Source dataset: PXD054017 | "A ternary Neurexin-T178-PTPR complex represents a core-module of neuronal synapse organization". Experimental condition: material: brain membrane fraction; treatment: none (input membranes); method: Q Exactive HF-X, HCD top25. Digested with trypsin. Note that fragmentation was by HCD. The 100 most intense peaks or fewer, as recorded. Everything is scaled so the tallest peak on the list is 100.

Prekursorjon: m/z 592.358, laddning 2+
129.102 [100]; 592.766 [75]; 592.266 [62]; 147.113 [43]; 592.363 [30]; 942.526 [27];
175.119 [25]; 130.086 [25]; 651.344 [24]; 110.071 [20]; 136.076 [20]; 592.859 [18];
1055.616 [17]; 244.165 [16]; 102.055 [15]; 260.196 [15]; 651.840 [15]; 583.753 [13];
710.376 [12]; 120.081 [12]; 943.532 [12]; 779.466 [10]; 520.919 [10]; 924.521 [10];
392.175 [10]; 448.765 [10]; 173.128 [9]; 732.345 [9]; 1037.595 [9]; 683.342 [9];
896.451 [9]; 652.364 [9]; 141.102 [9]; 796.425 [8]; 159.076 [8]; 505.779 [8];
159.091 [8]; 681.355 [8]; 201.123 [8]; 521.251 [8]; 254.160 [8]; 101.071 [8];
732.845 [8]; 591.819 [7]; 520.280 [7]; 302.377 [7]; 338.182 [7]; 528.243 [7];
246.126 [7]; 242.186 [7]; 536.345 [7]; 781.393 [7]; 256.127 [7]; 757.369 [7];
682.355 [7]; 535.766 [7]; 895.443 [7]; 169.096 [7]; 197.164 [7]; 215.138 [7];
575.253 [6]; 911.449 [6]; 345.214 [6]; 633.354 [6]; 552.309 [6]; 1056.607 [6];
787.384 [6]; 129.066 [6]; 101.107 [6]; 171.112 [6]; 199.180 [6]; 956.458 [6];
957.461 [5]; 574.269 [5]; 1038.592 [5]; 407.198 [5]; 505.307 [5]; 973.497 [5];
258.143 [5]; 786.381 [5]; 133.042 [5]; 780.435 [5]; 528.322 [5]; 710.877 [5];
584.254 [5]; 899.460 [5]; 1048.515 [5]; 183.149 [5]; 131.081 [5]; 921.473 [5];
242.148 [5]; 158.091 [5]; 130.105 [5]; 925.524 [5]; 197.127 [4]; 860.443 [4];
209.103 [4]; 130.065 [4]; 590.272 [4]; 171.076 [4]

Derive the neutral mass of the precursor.
The value is 1182.701 Da, the product of (m/z − 1.00728) and 2.

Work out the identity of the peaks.
y1 +K 147.113 | y2 +L 260.196 | y4 +YL 536.345 | y6 +KD 779.466 | y7 +Y 942.526 | y8 +L 1055.616 | b2 +KL 242.186 | b7 924.521 | b8 +L 1037.595 | y1-H2O 129.102 | y1-NH3 130.086 | y5-H2O 633.354 | a1 101.107 | p^2 592.363 | internal DYL 392.175 | internal YKD 407.198 | internal LYKD 520.280 | Imm-Y 136.076 | y1-H2O+i 130.105 | p^2+i 592.859 | b7+i 925.524 | y7+i 943.532 | b8+i 1038.592 | y8+i 1056.607

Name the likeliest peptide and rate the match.
1) KLYKDYLLK (99%)